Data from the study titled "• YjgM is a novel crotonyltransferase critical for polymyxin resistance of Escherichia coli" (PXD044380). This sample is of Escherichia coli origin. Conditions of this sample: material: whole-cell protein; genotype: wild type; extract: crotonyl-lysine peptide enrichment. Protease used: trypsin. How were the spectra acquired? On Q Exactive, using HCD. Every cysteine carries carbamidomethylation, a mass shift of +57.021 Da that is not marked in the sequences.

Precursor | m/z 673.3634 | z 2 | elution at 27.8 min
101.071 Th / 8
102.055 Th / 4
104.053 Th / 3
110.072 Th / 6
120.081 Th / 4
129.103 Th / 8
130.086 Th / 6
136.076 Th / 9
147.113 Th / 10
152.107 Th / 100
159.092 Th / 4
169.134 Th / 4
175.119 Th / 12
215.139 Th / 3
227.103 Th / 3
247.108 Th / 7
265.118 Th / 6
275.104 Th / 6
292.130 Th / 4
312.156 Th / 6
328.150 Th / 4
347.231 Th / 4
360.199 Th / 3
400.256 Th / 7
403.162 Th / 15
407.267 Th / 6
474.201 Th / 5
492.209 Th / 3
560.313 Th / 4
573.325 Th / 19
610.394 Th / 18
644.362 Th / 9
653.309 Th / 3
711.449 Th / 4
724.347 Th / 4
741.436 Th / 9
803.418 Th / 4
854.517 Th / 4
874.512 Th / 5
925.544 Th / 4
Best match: EYQAIMPLK[Crotonyl]GK [0.98]
Mass error: +0.8 ppm; Measured neutral mass: 1344.712 Da
Assignments:
101.071 → imm Q
102.055 → a(1)
104.053 → imm M
129.103 → y(1)-H2O
130.086 → y(1)-NH3
136.076 → imm Y
147.113 → y(1)
265.118 → a(2)
275.104 → b(2)-H2O
400.256 → y(3)
403.162 → b(3)-H2O
407.267 → internal PLK[Crotonyl]
474.201 → b(4)-H2O
492.209 → b(4)
610.394 → y(5)
741.436 → y(6)
854.517 → y(7)